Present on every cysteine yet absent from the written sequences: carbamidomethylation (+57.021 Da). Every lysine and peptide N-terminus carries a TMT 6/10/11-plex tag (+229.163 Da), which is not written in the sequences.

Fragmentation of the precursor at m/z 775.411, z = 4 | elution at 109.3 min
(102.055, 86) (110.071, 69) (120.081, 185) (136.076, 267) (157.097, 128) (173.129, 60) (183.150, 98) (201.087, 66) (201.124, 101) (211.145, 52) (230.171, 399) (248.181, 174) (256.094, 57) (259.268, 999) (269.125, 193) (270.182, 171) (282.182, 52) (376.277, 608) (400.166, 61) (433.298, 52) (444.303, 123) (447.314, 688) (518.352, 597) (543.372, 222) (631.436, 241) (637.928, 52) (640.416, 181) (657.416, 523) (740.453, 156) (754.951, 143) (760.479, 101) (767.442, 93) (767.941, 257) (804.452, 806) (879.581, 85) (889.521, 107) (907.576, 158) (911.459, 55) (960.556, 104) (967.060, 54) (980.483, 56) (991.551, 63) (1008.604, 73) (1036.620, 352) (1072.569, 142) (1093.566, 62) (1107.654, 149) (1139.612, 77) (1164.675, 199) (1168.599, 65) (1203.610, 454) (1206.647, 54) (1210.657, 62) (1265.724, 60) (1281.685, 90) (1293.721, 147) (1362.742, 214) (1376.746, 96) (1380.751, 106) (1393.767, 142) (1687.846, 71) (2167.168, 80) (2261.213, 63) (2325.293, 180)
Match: TLVNM[Oxidation]PGNMLTATDLASYAEELAAK - 99%
Modified residues: oxidation on M5; Cleavages seen: 15 of 24; Observed mass: 3097.615 Da; Stretches of unproven order: T1-L2, P6-N8, L10-L15, S17-Y18
Explained peaks:
| m/z | ion |
|---|---|
| 102.055 | imm. E |
| 136.076 | imm. Y |
| 201.087 | internal AE |
| 230.171 | cleaved tag |
| 269.125 | internal PGN |
| 376.277 | y1 |
| 400.166 | internal PGNM |
| 444.303 | b2 |
| 447.314 | y2 |
| 518.352 | y3 |
| 543.372 | b3 |
| 631.436 | y4 |
| 657.416 | b4 |
| 740.453 | b5-CH4SO |
| 760.479 | y5 |
| 804.452 | b5 |
| 889.521 | y6 |
| 960.556 | y7 |
| 1072.569 | b8 |
| 1139.612 | b9-CH4SO |
| 1203.610 | b9 |
| 1210.657 | y9 |
| 1281.685 | y10 |

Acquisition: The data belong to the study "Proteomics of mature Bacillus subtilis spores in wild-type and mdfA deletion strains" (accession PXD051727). In terms of species, the sample is from Bacillus subtilis PY79. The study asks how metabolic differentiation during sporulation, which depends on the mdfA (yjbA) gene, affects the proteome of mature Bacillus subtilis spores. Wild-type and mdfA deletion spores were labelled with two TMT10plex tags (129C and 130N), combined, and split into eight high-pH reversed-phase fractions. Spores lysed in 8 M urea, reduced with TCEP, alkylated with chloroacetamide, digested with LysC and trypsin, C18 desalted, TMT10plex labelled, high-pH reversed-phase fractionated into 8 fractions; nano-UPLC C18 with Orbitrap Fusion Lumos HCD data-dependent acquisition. Recorded for this sample: strain: PY79; material: mature spores; extract: high pH reversed-phase peptide fraction; fraction: 5. Proteins were proteolysed with trypsin.